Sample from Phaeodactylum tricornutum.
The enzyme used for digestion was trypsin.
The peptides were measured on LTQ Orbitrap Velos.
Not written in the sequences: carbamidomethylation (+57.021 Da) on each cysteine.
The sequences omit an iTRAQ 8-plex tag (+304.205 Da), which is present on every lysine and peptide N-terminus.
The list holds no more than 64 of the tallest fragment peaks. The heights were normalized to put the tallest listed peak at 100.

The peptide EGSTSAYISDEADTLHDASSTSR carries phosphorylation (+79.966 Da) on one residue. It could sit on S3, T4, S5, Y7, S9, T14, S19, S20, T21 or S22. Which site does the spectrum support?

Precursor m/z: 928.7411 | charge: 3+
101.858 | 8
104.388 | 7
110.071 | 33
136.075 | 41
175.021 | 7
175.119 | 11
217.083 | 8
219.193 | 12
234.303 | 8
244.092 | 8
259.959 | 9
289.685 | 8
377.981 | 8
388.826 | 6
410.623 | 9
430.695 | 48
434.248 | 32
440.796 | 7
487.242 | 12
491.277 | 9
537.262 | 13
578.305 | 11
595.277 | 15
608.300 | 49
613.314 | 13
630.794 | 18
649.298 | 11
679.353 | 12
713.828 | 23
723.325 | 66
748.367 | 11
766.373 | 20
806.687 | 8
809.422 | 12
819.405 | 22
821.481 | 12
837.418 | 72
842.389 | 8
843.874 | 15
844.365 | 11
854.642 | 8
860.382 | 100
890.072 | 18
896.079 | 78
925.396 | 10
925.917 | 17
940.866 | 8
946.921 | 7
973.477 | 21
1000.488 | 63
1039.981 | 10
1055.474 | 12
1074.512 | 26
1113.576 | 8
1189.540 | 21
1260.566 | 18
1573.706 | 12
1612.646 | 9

Checked against b7 at 1000.488 and b8 at 1113.576: S9 fits, no fit for Y7. ion(s): b6 at 837.418, b7 at 1000.488 and b8 at 1113.576 | fits: S9 | does not fit: S5. There is a fit between b4 at 679.353, b6 at 837.418 and b7 at 1000.488 and S9, and none between b4 at 679.353, b6 at 837.418 and b7 at 1000.488 and T4. Modification site S9, peptide EGSTSAYIS(ph)DEADTLHDASSTSR.

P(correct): 0.99
Ion assignments:
m/z 110.07: imm(H)
m/z 136.08: imm(Y)
m/z 175.12: y1
m/z 217.08: internal DT
m/z 430.70: y8++
m/z 434.25: b1
m/z 487.24: y9++
m/z 491.28: b2
m/z 537.26: y5
m/z 578.31: b3
m/z 595.28: y11++
m/z 608.30: y6
m/z 630.79: y12++
m/z 679.35: b4
m/z 723.33: y7
m/z 748.37: b5-H2O
m/z 819.41: b6-H2O
m/z 837.42: b6
m/z 842.39: y8-H2O
m/z 843.87: y16-H3PO4++
m/z 860.38: y8
m/z 896.08: prec-H3PO4+++
m/z 925.40: y17-H3PO4++
m/z 973.48: y9
m/z 1000.49: b7
m/z 1039.98: b17-H3PO4++
m/z 1074.51: y10
m/z 1113.58: b8
m/z 1189.54: y11
m/z 1260.57: y12